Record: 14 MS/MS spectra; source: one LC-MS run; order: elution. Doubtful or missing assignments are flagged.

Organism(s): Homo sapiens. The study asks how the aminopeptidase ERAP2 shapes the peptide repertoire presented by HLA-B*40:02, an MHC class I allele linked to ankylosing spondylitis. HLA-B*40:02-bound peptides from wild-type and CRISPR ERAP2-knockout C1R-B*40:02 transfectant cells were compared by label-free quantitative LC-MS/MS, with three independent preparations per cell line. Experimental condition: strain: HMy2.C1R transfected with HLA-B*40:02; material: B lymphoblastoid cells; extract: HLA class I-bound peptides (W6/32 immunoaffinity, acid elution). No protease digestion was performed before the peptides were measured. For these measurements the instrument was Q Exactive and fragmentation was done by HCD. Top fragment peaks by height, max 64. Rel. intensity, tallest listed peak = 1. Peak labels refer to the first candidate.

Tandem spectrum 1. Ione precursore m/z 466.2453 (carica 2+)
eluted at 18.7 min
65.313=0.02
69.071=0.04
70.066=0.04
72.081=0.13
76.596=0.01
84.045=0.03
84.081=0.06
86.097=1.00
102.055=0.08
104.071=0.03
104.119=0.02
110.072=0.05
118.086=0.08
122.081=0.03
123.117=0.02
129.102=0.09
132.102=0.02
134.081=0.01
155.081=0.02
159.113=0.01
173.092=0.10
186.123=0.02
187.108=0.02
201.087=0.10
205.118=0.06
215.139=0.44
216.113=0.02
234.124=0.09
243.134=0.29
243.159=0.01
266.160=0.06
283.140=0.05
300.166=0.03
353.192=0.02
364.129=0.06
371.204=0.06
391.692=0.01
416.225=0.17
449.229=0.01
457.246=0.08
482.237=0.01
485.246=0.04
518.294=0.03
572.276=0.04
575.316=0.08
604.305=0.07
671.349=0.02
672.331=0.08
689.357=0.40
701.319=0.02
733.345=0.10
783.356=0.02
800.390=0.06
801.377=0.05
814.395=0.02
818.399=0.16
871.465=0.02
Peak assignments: [(72.081, "V immonium"), (84.045, "E-H2O immonium"), (84.081, "K-NH3 immonium"), (86.097, "L/I immonium"), (102.055, "E immonium"), (118.086, "y1"), (186.123, "int. GK"), (187.108, "y2-H2O"), (205.118, "y2"), (215.139, "a2"), (243.134, "b2"), (300.166, "int. NGK"), (371.204, "int. NGKA"), (518.294, "y5"), (575.316, "y6"), (671.349, "y7-H2O"), (672.331, "y7-NH3"), (689.357, "y7"), (800.390, "y8-H2O"), (801.377, "y8-NH3"), (818.399, "y8")]
Interpretation: IENGKANSV (99%)

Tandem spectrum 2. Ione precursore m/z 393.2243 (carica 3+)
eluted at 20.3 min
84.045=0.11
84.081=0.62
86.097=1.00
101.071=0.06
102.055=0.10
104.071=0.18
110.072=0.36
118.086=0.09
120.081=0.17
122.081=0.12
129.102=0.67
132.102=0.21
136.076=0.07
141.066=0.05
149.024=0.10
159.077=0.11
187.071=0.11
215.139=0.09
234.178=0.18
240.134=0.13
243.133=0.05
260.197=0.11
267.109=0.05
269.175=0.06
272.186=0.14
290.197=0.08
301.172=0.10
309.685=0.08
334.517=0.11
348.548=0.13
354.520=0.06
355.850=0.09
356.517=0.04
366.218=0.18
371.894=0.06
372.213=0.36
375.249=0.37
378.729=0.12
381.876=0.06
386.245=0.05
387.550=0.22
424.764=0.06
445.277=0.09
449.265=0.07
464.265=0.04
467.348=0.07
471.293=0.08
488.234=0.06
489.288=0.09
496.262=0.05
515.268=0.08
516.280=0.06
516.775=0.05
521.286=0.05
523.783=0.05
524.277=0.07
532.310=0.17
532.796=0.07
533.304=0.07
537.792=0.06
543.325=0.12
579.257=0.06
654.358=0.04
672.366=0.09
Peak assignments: [(84.045, "E-H2O immonium"), (84.081, "K-NH3 immonium"), (86.097, "L/I immonium"), (101.071, "Q immonium"), (102.055, "E immonium"), (132.102, "y1"), (240.134, "b2-H2O"), (260.197, "y2"), (371.894, "precursor-CH4SO 3+"), (386.245, "b3"), (387.550, "precursor-NH3 3+"), (445.277, "y4"), (515.268, "b4-H2O"), (516.280, "y9-H2O 2+"), (516.775, "y9-NH3 2+"), (523.783, "b9 2+"), (532.310, "y5")]
Interpretation: KEKM(+15.99)ISGQKL (99%)

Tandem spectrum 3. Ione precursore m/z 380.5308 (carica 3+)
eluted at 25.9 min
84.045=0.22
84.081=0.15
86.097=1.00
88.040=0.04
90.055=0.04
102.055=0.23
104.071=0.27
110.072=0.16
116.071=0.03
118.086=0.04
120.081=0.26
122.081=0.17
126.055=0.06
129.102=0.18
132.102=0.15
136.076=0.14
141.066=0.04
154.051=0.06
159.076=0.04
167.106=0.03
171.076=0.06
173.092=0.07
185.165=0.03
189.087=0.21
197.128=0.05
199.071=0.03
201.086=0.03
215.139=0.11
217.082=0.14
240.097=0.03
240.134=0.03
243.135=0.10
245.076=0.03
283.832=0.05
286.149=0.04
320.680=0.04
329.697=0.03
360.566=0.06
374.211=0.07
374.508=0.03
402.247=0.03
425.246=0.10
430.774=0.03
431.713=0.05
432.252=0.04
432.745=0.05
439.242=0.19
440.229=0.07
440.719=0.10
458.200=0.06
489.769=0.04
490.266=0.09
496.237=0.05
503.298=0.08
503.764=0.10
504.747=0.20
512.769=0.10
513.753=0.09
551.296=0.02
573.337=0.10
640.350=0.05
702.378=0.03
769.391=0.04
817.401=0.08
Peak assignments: [(84.045, "E-H2O immonium"), (86.097, "L/I immonium"), (102.055, "E immonium"), (110.072, "H immonium"), (132.102, "y1"), (215.139, "a2"), (243.135, "b2"), (320.680, "y5 2+"), (402.247, "y3"), (440.229, "y7-H2O 2+"), (440.719, "y7-NH3 2+"), (496.237, "b8-NH3 2+"), (503.298, "y4"), (504.747, "b8 2+"), (513.753, "y8 2+"), (640.350, "y5"), (769.391, "y6")]
Interpretation: LEQEHTNRL (99%)

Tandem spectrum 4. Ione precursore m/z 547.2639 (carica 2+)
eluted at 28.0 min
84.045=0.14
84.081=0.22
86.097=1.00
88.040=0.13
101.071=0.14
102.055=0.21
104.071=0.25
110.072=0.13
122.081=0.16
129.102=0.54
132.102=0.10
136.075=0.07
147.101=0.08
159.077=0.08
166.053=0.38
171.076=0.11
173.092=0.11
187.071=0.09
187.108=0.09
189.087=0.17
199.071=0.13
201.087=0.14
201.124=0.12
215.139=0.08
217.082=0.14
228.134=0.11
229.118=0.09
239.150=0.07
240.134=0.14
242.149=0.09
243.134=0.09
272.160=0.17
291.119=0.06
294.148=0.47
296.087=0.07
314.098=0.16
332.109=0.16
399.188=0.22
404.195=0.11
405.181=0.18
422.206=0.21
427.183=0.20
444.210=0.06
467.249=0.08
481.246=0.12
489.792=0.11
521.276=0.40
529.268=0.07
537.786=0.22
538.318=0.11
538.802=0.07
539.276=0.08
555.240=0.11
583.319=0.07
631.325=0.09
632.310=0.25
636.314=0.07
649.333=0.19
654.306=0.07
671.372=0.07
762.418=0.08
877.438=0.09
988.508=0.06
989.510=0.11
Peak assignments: [(84.045, "E-H2O immonium"), (84.081, "K-NH3 immonium"), (86.097, "L/I immonium"), (88.040, "D immonium"), (101.071, "Q immonium"), (102.055, "a1"), (166.053, "y1"), (189.087, "a2"), (199.071, "b2-H2O"), (201.124, "int. DL-CO"), (217.082, "b2"), (228.134, "int. QV"), (229.118, "int. DL"), (242.149, "int. LQ"), (294.148, "y2"), (314.098, "b3-H2O"), (332.109, "b3"), (404.195, "y3-H2O"), (405.181, "y3-NH3"), (422.206, "y3"), (427.183, "b4-H2O"), (444.210, "int. SDLQ"), (521.276, "y4"), (555.240, "b5-H2O"), (632.310, "y5-NH3"), (649.333, "y5"), (654.306, "b6-H2O"), (762.418, "y6"), (877.438, "y7")]
Interpretation: ESDLQVQKM(+15.99) (99%)

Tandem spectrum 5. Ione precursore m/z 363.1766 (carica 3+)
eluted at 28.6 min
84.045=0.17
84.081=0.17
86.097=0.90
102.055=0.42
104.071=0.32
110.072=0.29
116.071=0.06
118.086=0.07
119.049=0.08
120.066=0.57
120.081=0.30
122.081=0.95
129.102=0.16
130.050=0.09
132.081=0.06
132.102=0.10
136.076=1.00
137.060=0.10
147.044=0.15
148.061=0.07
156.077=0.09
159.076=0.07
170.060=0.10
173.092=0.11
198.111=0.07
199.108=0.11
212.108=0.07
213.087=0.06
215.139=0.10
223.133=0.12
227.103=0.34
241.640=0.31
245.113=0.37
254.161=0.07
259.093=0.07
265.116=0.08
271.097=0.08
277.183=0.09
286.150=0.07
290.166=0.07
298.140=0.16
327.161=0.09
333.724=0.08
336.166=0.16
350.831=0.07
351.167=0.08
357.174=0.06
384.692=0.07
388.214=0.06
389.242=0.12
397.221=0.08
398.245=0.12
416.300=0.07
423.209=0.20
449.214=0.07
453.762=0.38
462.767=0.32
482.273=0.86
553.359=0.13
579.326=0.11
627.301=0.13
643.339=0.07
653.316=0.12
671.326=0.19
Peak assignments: [(84.045, "E-H2O immonium"), (102.055, "y1-H2O"), (110.072, "H immonium"), (120.066, "y1"), (120.081, "F immonium"), (173.092, "y2-H2O"), (212.108, "b3 2+"), (286.150, "b2"), (298.140, "int. PEA"), (327.161, "b5-H2O 2+"), (336.166, "b5 2+"), (357.174, "precursor-H2O 3+"), (384.692, "b6 2+"), (423.209, "b3"), (449.214, "b7 2+"), (653.316, "b5-H2O"), (671.326, "b5")]
Interpretation: REHFTPEAT (99%)

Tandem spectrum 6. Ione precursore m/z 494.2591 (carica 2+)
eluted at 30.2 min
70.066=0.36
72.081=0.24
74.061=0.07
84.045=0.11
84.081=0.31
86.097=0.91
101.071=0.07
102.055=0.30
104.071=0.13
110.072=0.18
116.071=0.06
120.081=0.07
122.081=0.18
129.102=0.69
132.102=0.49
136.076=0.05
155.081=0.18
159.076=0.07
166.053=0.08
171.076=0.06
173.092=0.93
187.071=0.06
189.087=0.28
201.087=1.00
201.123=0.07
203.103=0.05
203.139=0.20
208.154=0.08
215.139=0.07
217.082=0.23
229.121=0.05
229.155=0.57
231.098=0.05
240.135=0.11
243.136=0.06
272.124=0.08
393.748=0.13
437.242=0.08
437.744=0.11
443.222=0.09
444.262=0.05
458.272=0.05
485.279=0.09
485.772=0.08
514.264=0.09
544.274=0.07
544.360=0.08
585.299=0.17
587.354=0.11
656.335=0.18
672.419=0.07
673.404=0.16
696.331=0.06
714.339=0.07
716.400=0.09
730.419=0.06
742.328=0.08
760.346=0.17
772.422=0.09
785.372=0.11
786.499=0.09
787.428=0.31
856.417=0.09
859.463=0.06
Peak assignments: [(84.045, "E-H2O immonium"), (84.081, "K-NH3 immonium"), (86.097, "L/I immonium"), (102.055, "E immonium"), (132.102, "y1"), (173.092, "a2"), (201.087, "b2"), (203.139, "y2"), (272.124, "b3"), (443.222, "int. AENK"), (587.354, "y6"), (696.331, "b7-H2O"), (714.339, "b7"), (716.400, "y7"), (785.372, "b8"), (787.428, "y8"), (856.417, "b9")]
Interpretation: AEAENKAAAL (99%)

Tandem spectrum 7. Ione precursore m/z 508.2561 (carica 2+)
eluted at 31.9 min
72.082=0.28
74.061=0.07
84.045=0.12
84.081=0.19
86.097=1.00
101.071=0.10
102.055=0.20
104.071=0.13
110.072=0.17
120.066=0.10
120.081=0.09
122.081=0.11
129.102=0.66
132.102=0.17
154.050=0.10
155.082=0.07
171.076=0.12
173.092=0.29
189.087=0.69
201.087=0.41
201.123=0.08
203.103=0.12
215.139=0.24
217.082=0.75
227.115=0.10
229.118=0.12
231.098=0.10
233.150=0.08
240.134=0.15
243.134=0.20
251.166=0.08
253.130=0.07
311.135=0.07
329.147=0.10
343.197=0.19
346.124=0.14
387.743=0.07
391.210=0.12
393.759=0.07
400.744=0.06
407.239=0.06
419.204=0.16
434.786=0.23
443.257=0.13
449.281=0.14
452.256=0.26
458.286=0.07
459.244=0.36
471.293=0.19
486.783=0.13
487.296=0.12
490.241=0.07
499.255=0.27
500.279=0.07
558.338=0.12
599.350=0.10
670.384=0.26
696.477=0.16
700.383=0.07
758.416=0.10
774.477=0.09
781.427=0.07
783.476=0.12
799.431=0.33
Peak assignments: [(84.045, "E-H2O immonium"), (84.081, "K-NH3 immonium"), (86.097, "L/I immonium"), (101.071, "Q immonium"), (102.055, "E immonium"), (132.102, "y1"), (189.087, "a2"), (217.082, "b2"), (229.118, "y2-NH3"), (311.135, "int. EAQ-H2O"), (329.147, "int. EAQ"), (343.197, "y3"), (346.124, "b3"), (391.210, "y7-H2O 2+"), (471.293, "y4"), (499.255, "precursor-H2O 2+"), (599.350, "y5"), (670.384, "y6"), (781.427, "y7-H2O"), (799.431, "y7")]
Interpretation: SEEAQKPNL (99%)

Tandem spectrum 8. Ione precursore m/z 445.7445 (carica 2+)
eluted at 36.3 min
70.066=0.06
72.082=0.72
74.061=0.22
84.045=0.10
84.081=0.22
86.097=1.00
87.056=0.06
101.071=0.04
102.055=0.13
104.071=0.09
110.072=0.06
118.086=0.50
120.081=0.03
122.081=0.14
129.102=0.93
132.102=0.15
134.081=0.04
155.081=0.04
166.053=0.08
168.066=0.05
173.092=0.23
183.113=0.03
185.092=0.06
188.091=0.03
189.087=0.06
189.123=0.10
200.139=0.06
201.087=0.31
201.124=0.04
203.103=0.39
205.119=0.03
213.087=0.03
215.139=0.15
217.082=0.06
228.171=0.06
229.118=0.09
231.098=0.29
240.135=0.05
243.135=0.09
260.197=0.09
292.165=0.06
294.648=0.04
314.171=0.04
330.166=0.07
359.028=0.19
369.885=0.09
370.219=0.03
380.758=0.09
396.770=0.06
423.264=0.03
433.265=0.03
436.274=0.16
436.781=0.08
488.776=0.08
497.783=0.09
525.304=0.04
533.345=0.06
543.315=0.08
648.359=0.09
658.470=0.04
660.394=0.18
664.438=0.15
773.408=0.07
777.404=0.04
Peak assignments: [(72.082, "V immonium"), (74.061, "a1"), (84.045, "E-H2O immonium"), (84.081, "K-NH3 immonium"), (86.097, "L/I immonium"), (102.055, "E immonium"), (118.086, "y1"), (173.092, "int. EA-CO"), (200.139, "int. AK"), (201.087, "int. EA"), (203.103, "a2"), (213.087, "b2-H2O"), (215.139, "int. IT"), (229.118, "y2-H2O"), (231.098, "b2"), (314.171, "b6-NH3 2+"), (330.166, "y3-H2O"), (525.304, "b5-H2O"), (543.315, "b5"), (660.394, "y6"), (773.408, "b7")]
Interpretation: TEAKITEV (90%)

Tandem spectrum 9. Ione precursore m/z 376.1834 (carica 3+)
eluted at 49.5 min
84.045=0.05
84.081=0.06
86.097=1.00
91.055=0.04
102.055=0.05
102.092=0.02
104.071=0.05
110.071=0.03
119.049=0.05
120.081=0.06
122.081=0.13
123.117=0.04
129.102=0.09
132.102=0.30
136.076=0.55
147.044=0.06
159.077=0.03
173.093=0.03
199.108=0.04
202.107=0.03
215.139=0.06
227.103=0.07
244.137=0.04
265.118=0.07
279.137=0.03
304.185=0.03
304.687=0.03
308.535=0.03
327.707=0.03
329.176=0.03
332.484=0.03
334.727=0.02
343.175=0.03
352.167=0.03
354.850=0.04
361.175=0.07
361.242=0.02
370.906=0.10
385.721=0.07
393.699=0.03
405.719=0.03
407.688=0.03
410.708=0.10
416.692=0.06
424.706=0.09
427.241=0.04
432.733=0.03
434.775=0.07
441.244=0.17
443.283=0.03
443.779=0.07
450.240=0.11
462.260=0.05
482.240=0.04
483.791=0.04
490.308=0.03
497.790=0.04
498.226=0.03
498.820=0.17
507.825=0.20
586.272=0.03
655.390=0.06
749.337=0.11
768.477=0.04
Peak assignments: [(84.045, "E-H2O immonium"), (86.097, "L/I immonium"), (102.055, "E immonium"), (110.071, "H immonium"), (132.102, "y1"), (136.076, "Y immonium"), (215.139, "y2-CH4SO"), (265.118, "a2"), (279.137, "y2"), (354.850, "precursor-CH4SO 3+"), (424.706, "b6 2+"), (450.240, "y7-CH4SO 2+"), (482.240, "y7 2+"), (498.226, "b7 2+"), (586.272, "int. EYRH"), (749.337, "b5")]
Interpretation: YEYRHVM(+15.99)L (95%)

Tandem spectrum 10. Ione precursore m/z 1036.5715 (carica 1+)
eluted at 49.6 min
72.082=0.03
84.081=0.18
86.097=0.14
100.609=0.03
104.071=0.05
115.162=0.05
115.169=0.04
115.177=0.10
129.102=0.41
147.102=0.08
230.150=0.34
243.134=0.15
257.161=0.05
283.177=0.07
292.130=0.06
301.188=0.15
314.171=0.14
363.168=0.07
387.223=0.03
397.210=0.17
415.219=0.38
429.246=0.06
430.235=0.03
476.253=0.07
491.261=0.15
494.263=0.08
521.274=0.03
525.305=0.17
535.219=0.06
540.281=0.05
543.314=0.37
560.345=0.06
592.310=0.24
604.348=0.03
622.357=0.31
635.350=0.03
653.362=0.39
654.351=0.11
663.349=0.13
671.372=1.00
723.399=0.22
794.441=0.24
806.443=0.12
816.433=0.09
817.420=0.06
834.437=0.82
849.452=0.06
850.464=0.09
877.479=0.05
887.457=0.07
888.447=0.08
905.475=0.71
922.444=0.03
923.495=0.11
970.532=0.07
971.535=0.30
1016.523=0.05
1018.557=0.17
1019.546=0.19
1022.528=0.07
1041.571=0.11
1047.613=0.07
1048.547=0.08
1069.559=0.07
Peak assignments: [(84.081, "K-NH3 immonium"), (86.097, "L/I immonium"), (230.150, "int. TK"), (243.134, "b2"), (257.161, "int. KQ"), (283.177, "int. ATK-H2O"), (292.130, "int. QY"), (301.188, "int. ATK"), (314.171, "b3"), (363.168, "int. QYA"), (387.223, "a4"), (397.210, "b4-H2O"), (415.219, "b4"), (429.246, "int. ATKQ"), (476.253, "y4-H2O"), (491.261, "int. KQYA"), (494.263, "y4"), (521.274, "int. TKQY"), (525.305, "b5-H2O"), (543.314, "b5"), (622.357, "y5"), (653.362, "b6-H2O"), (654.351, "b6-NH3"), (671.372, "b6"), (723.399, "y6"), (794.441, "y7"), (806.443, "a7"), (816.433, "b7-H2O"), (834.437, "b7"), (877.479, "a8"), (887.457, "b8-H2O"), (888.447, "b8-NH3"), (905.475, "b8"), (1018.557, "precursor-H2O"), (1019.546, "precursor-NH3")]
Interpretation: IEATKQYAL (99%)

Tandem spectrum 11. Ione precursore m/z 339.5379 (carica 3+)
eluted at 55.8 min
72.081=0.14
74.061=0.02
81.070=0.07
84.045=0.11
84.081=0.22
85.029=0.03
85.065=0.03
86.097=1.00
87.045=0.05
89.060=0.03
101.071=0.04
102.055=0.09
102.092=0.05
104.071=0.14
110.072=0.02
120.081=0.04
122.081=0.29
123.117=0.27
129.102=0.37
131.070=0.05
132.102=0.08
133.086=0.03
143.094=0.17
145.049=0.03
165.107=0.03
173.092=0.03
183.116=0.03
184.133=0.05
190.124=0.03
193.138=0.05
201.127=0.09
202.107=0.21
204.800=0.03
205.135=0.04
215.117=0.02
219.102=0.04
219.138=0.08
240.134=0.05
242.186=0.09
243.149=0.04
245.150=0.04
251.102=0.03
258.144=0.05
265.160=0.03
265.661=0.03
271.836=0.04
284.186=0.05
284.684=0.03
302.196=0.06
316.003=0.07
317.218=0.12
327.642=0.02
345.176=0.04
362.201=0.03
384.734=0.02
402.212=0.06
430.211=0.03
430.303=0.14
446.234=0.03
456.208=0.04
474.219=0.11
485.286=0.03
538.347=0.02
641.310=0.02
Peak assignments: [(84.045, "E-H2O immonium"), (84.081, "K-NH3 immonium"), (86.097, "L/I immonium"), (102.055, "E immonium"), (132.102, "y1"), (173.092, "b3 2+"), (240.134, "b2-H2O"), (258.144, "b2"), (317.218, "y3"), (345.176, "b3"), (430.303, "y4"), (456.208, "b4-H2O"), (474.219, "b4")]
Interpretation: KESELLKGL (99%)

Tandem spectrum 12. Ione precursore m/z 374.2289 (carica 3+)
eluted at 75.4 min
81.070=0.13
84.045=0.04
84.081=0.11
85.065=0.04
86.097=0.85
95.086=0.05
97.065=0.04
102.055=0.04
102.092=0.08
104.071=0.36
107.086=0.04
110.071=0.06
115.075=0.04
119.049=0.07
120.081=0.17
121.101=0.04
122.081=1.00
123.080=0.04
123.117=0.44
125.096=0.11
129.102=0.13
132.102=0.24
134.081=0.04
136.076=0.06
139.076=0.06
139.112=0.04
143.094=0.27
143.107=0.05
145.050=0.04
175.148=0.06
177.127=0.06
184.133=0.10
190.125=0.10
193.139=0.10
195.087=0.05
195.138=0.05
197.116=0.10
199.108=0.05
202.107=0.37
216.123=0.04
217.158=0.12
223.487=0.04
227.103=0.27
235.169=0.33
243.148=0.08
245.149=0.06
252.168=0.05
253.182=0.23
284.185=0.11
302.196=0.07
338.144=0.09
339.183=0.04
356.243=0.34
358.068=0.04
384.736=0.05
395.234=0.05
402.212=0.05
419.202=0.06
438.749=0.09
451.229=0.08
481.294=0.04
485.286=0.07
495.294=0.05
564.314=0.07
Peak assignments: [(84.045, "E-H2O immonium"), (84.081, "K-NH3 immonium"), (86.097, "L/I immonium"), (102.055, "E immonium"), (110.071, "H immonium"), (132.102, "y1"), (338.144, "b3"), (451.229, "b4"), (495.294, "b9 2+"), (564.314, "b5")]
Interpretation: AEHLIKLPSL (65%)

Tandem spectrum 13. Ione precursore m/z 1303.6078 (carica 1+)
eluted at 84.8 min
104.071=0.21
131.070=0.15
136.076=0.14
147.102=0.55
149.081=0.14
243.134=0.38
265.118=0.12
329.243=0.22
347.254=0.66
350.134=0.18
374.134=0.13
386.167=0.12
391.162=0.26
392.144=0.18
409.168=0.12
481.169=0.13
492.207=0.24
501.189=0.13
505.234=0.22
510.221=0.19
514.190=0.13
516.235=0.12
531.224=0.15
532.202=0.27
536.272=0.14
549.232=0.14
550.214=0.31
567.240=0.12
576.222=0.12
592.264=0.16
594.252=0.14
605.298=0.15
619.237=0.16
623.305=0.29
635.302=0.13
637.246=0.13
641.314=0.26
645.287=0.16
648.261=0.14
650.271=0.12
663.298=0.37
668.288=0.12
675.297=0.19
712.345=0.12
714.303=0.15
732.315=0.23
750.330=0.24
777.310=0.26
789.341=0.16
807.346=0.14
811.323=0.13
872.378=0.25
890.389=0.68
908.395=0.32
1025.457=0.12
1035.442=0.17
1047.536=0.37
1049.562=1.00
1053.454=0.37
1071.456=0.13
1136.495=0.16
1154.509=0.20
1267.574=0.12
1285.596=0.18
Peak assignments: [(136.076, "Y immonium"), (243.134, "b2"), (350.134, "int. FDS"), (374.134, "int. EFD-H2O"), (392.144, "int. EFD"), (505.234, "b4"), (592.264, "b5"), (623.305, "y6-H2O"), (635.302, "a6"), (641.314, "y6"), (645.287, "b6-H2O"), (663.298, "b6"), (712.345, "y7"), (732.315, "b7-H2O"), (750.330, "b7"), (789.341, "b8-H2O"), (807.346, "b8"), (890.389, "b9-H2O"), (908.395, "b9"), (1053.454, "b10-H2O"), (1071.456, "b10"), (1154.509, "b11-H2O"), (1285.596, "precursor-H2O")]
Interpretation: IEFDSASGTYTL (99%)

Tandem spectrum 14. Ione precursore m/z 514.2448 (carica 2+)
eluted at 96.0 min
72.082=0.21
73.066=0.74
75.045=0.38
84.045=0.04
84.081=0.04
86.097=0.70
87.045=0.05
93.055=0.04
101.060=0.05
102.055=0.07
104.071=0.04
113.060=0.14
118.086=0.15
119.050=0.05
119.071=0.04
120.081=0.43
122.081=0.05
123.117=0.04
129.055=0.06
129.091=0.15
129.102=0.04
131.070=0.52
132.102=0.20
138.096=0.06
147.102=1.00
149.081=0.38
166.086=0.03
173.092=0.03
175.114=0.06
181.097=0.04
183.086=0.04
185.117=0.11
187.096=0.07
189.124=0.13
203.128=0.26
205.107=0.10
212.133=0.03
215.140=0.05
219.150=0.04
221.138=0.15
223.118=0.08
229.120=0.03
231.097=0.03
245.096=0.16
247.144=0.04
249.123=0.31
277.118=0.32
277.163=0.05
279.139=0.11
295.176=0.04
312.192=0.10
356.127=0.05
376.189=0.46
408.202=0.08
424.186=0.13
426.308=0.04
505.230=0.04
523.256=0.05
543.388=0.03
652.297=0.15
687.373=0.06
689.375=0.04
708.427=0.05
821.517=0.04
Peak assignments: [(72.082, "V immonium"), (84.045, "E-H2O immonium"), (86.097, "L/I immonium"), (102.055, "E immonium"), (120.081, "F immonium"), (132.102, "y1"), (215.140, "y2-CH4SO"), (249.123, "a2"), (277.118, "b2"), (279.139, "y2"), (312.192, "y3-CH4SO"), (376.189, "y3"), (424.186, "b3"), (505.230, "y4"), (523.256, "b4"), (652.297, "b5"), (687.373, "y6-CH4SO")]
Interpretation: FEFVEPM(+15.99)L (99%)